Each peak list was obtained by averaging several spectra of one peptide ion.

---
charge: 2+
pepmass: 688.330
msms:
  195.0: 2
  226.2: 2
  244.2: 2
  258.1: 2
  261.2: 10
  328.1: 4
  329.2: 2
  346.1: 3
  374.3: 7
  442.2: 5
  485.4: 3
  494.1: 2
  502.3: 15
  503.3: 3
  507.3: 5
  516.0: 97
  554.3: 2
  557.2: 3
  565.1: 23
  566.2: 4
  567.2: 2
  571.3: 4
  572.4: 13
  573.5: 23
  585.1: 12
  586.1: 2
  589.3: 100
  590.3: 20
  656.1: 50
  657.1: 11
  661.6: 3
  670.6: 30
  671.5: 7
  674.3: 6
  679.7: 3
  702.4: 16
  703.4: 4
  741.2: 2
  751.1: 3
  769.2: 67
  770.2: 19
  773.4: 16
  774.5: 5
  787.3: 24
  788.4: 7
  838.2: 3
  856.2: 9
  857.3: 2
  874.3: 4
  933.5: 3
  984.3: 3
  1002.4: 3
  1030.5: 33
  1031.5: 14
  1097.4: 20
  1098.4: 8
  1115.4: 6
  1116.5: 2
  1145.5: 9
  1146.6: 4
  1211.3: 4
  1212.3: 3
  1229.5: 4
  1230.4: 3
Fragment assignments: 261.2 is y2 | 374.3 is y3 | 502.3 is y4 | 589.3 is y5 | 702.4 is y6 | 773.4 is y7 | 933.5 is y8 | 1030.5 is y9 | 516.0 is y9++ | 1145.5 is y10 | 573.5 is y10++ | 346.1 is b3 | 674.3 is b6 | 787.3 is b7 | 874.3 is b8 | 1002.4 is b9 | 1115.4 is b10 | 1229.5 is b11 | 244.2 is y2-NH3 | 571.3 is y5-H2O | 328.1 is b3-H2O | 585.1 is b5-H2O | 769.2 is b7-H2O | 856.2 is b8-H2O | 984.3 is b9-H2O | 1097.4 is b10-H2O | 503.3 is y4 M+1 | 586.1 is b5-H2O M+1 | 590.3 is y5 M+1 | 703.4 is y6 M+1 | 770.2 is b7-H2O M+1 | 774.5 is y7 M+1 | 788.4 is b7 M+1 | 857.3 is b8-H2O M+1 | 1031.5 is y9 M+1 | 1116.5 is b10 M+1 | 1146.6 is y10 M+1 | 1230.4 is b11 M+1
Call: ETDPC(cam)ALSQLNK
ID confidence: 99%
PTMs: carbamidomethylation on C5; Explained intensity: 75%; Cleavages seen: 10 of 11; Protein: Mucin-6 (MUC6, F1NBL0); Species: Gallus gallus

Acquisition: Organism(s): Gallus gallus. The peptide ions were fragmented by CID. Fragment tolerance: 0.5 m/z.